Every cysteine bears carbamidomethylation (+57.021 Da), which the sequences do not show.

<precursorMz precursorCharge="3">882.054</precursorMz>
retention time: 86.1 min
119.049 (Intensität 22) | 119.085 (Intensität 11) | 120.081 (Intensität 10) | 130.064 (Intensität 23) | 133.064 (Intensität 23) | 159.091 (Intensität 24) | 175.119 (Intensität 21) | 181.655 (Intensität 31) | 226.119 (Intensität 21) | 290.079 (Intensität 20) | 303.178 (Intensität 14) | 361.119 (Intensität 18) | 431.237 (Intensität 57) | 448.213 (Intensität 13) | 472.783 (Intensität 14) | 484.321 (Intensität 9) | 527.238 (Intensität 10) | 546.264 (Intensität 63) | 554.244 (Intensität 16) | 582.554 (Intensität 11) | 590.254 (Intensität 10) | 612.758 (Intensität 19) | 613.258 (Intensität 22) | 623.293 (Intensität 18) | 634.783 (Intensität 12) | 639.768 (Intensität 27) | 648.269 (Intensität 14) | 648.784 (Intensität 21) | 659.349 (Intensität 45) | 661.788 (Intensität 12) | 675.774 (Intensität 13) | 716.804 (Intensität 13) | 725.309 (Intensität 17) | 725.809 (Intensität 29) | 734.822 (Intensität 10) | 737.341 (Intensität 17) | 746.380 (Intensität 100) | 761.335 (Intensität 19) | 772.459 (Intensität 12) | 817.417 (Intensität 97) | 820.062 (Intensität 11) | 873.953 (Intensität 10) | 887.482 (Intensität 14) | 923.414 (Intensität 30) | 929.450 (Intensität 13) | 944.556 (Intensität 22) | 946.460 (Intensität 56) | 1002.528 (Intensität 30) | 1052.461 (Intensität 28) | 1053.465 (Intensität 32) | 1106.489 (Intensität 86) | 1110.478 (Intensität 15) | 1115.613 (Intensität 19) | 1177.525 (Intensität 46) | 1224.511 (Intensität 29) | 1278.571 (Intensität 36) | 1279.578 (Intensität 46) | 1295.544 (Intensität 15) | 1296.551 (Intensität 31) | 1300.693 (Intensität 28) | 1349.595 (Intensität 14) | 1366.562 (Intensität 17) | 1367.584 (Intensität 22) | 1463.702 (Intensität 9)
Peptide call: FRGFDNWEGDAATACEASLDQQR
Match confidence: 0.99
Calculated mass: 2643.1408 Da; Matched intensity: 64%; Bond coverage: 17 of 22; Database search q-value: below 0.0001; Taxon: Mycobacterium tuberculosis; Observed mass: 2643.140 Da
Peak annotations:
119.049 (Intensität 22) ? | 119.085 (Intensität 11) ? | 120.081 (Intensität 10) immonium F | 130.064 (Intensität 23) ? | 133.064 (Intensität 23) ? | 159.091 (Intensität 24) immonium W | 175.119 (Intensität 21) y1 | 181.655 (Intensität 31) ? | 226.119 (Intensität 21) ? | 290.079 (Intensität 20) int. CE | 303.178 (Intensität 14) y2 | 361.119 (Intensität 18) int. ACE | 431.237 (Intensität 57) y3 | 448.213 (Intensität 13) ? | 472.783 (Intensität 14) ? | 484.321 (Intensität 9) ? | 527.238 (Intensität 10) ? | 546.264 (Intensität 63) y4 | 554.244 (Intensität 16) ? | 582.554 (Intensität 11) ? | 590.254 (Intensität 10) ? | 612.758 (Intensität 19) b10++ | 613.258 (Intensität 22) b10++ 13C | 623.293 (Intensität 18) b5 | 634.783 (Intensität 12) ? | 639.768 (Intensität 27) b11-NH3++ | 648.269 (Intensität 14) b11++ | 648.784 (Intensität 21) ? | 659.349 (Intensität 45) y5 | 661.788 (Intensität 12) ? | 675.774 (Intensität 13) ? | 716.804 (Intensität 13) ? | 725.309 (Intensität 17) b13-H2O++ | 725.809 (Intensität 29) b13-NH3++ | 734.822 (Intensität 10) ? | 737.341 (Intensität 17) b6 | 746.380 (Intensität 100) y6 | 761.335 (Intensität 19) ? | 772.459 (Intensität 12) ? | 817.417 (Intensität 97) y7 | 820.062 (Intensität 11) ? | 873.953 (Intensität 10) ? | 887.482 (Intensität 14) ? | 923.414 (Intensität 30) b7 | 929.450 (Intensität 13) ? | 944.556 (Intensität 22) ? | 946.460 (Intensität 56) y8 | 1002.528 (Intensität 30) ? | 1052.461 (Intensität 28) b8 | 1053.465 (Intensität 32) b8 13C | 1106.489 (Intensität 86) y9 | 1110.478 (Intensität 15) ? | 1115.613 (Intensität 19) ? | 1177.525 (Intensität 46) y10 | 1224.511 (Intensität 29) b10 | 1278.571 (Intensität 36) y11 | 1279.578 (Intensität 46) y11 13C | 1295.544 (Intensität 15) b11 | 1296.551 (Intensität 31) ? | 1300.693 (Intensität 28) ? | 1349.595 (Intensität 14) ? | 1366.562 (Intensität 17) ? | 1367.584 (Intensität 22) ? | 1463.702 (Intensität 9) ?

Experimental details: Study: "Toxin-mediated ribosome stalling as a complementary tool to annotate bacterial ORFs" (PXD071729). The sample material stems from Mycobacterium tuberculosis H37Rv. The study uses induction of the ribosome-stalling toxin VapC4 in Mycobacterium tuberculosis to find newly synthesized proteins and help annotate open reading frames. A vapC4 expression plasmid was induced (or not) with anhydrotetracycline in a parental strain and a vapBC4 deletion strain, and nascent proteins were labelled and enriched. Cultures induced with anhydrotetracycline 36 h, labelled with azidohomoalanine 12 h; newly synthesized proteins captured on alkyne click-chemistry resin, on-column trypsin digestion; label-free LC-MS/MS on Orbitrap Eclipse. Enzyme used for proteolysis: trypsin. Source instrument: Orbitrap Eclipse.